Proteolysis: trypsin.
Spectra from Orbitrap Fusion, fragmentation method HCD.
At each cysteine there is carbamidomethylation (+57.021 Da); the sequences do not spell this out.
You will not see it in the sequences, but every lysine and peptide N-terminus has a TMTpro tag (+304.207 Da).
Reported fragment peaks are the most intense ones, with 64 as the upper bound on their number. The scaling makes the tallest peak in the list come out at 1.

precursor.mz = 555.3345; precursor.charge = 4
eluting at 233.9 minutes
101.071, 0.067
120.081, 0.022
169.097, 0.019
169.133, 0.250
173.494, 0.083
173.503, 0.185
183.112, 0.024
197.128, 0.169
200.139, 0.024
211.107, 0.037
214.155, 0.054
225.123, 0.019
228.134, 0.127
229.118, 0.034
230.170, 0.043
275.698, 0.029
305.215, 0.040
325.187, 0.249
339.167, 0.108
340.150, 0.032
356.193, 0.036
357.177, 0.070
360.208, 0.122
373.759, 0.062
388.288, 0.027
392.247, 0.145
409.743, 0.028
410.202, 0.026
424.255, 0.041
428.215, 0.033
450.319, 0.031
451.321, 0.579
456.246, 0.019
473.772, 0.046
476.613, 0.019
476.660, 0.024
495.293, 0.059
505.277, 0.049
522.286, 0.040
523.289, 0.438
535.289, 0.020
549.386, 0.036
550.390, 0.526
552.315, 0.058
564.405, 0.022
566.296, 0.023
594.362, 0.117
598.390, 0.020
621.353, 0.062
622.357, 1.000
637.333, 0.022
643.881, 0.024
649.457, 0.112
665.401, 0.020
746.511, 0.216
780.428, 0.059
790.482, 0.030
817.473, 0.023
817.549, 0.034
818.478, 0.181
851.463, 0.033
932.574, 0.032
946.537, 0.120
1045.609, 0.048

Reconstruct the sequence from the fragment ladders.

A neutral mass of 2217.309 Da follows from the precursor at m/z 555.3345 with charge 4+.

y series, read from the C-terminus, beginning at water plus a proton (19.018):
y1 451.321: +432.303 = K(+304.21)
y2 550.390: +99.069 = V
y3 649.457: +99.067 = V
y4 746.511: +97.054 = P
y5 817.549: +71.038 = A
y6 932.574: +115.025 = D
Mass difference, last y ion to MH+: 1285.74 = residues not identified by this step

b ladder (N-terminus first), start = proton (1.007):
b1 392.247: +391.240 = S with the terminal +304.21
b2 523.289: +131.042 = M
b3 622.357: +99.068 = V
b5 818.478: +196.121 = a gap (could be P + V, in either order)
b6 946.537: +128.059 = Q
b7 1045.609: +99.072 = V

Given the precursor mass, the b ion at 1045.609 and the y ion at 932.574 break bonds that are 241.14 apart: a gap (could be L/I + Q, in either order)

From these steps alone: SMV[196.121 Da]QV[241.14 Da]DAPVVK.

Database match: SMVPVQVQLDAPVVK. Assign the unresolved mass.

PV weighs 196.121, for the gap of 196.121.
QL weighs 241.143, for the gap of 241.14.
Total: 2217.305 Da calculated, 2217.309 Da from the precursor.

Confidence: secure
Identified fragments: y1+ at 451.321 | y2+ at 550.390 | y2++ at 275.698 | y3+ at 649.457 | y4+ at 746.511 | y4++ at 373.759 | y5+ at 817.549 | y6+ at 932.574 | b1+ at 392.247 | b2+ at 523.289 | b3+ at 622.357 | b5+ at 818.478 | b6+ at 946.537 | b7+ at 1045.609 | b2-H2O+ at 505.277 | a2+ at 495.293 | a3+ at 594.362 | a5+ at 790.482 | internal-AP at 169.097 | internal-VP-CO at 169.133 | internal-VP at 197.128 | internal-VQ-CO at 200.139 | internal-VQ at 228.134 | internal-LD at 229.118 | internal-PVQ at 325.187 | internal-QVQ at 356.193 | internal-QLD at 357.177 | internal-VPVQ at 424.255 | internal-QLDA at 428.215 | internal-VQLD at 456.246 | internal-PVQVQ at 552.315 | internal-PVQVQL at 665.401 | Imm-Q at 101.071 | whole tag at 305.215